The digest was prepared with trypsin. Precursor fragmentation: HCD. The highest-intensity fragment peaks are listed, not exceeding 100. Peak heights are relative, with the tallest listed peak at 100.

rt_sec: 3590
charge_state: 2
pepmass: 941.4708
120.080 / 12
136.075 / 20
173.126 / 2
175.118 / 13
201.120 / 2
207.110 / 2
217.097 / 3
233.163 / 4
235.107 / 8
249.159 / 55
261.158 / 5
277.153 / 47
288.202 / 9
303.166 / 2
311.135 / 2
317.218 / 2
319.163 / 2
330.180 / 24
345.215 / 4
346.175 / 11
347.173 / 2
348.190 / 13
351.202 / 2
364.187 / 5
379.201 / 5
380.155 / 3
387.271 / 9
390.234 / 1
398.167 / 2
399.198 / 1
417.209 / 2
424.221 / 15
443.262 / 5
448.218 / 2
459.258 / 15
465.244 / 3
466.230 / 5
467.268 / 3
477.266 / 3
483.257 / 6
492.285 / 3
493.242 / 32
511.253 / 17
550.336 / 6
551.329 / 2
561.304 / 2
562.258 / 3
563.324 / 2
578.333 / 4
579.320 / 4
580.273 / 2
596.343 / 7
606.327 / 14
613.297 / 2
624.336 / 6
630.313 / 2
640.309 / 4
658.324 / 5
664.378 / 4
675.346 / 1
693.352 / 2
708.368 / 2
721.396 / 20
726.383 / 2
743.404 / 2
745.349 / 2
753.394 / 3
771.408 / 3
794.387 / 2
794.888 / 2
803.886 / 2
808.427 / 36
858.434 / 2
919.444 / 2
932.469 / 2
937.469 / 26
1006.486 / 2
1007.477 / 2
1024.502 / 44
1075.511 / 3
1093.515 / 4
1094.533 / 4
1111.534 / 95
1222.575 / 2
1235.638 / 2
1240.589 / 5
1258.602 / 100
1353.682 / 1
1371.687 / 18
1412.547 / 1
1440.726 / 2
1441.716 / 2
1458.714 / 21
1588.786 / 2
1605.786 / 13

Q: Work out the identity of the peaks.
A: 175.118 (y1 +R), 288.202 (y2 +I), 387.271 (y3 +V), 550.336 (y4 +Y), 664.378 (y5 +N), 721.396 (y6 +G), 808.427 (y7 +S), 937.469 (y8 +E), 1024.502 (y9 +S), 1111.534 (y10 +S), 1258.602 (y11 +F), 1371.687 (y12 +L), 1458.714 (y13 +S), 1605.786 (y14 +F), 277.153 (b2 +YI), 424.221 (b3 +F), 511.253 (b4 +S), 624.336 (b5 +L), 771.408 (b6 +F), 858.434 (b7 +S), 1006.486 (y9-H2O), 1007.477 (y9-NH3), 1093.515 (y10-H2O), 1240.589 (y11-H2O), 1353.682 (y12-H2O), 794.387 (y14-H2O(2+)), 794.888 (y14-NH3(2+)), 493.242 (b4-H2O), 606.327 (b5-H2O), 753.394 (b6-H2O), 249.159 (a2), 483.257 (a4), 596.343 (a5), 743.404 (a6), 932.469 (precursor-H2O(2+)), 217.097 (int FS-H2O), 233.163 (int IF-CO), 235.107 (int FS), 261.158 (int IF), 330.180 (int IFS-H2O), 348.190 (int IFS), 120.080 (imm F), 136.075 (imm Y)

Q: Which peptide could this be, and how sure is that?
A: YIFSLFSSESGNYVIR, 99%

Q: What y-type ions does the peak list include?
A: y1, y2, y3, y4, y5, y6, y7, y8, y9, y10, y11, y12, y13 and y14.

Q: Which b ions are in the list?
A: b2, b3, b4, b5, b6 and b7.

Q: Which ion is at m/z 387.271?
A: m/z 387.271 is assigned as y3, that is, the last 3 residues (VIR), charge 1+.